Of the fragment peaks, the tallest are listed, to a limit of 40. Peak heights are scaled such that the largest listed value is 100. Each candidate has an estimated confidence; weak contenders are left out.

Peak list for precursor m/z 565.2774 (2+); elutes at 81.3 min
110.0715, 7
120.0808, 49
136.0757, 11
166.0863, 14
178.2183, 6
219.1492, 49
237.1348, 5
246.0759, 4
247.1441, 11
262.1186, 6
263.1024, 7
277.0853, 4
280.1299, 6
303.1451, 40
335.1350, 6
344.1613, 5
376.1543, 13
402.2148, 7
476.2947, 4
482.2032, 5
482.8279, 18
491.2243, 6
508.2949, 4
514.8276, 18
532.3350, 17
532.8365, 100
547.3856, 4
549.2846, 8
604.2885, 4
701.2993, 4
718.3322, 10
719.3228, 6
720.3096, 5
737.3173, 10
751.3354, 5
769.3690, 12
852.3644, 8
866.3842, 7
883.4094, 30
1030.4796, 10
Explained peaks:
166.0863,y1
303.1451,y2
402.2148,y3
549.2846,y4
769.3690,y6
883.4094,y7
1030.4796,y8
247.1441,b2
866.3842,y7-NH3
344.1613,b3-NH3
219.1492,a2
237.1348,internal VH
262.1186,internal FN
335.1350,internal NGY
482.2032,internal FNGY
110.0715,immonium H
120.0808,immonium F
136.0757,immonium Y
Top candidate: VFNGYFVHF
Certainty: firm, 99%
Mods: none
Calculated mass: 1128.5393 Da
Mass error: +0.9 ppm
Intensity explained: 52%
Cleavages seen: 7 of 8
Order taken from the database: G4-Y5

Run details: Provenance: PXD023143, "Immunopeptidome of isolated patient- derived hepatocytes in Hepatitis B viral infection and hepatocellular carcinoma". Biological source: Homo sapiens. Digestion: none; peptides measured without protease treatment. Acquisition details: instrument Orbitrap Fusion Lumos, fragmentation HCD.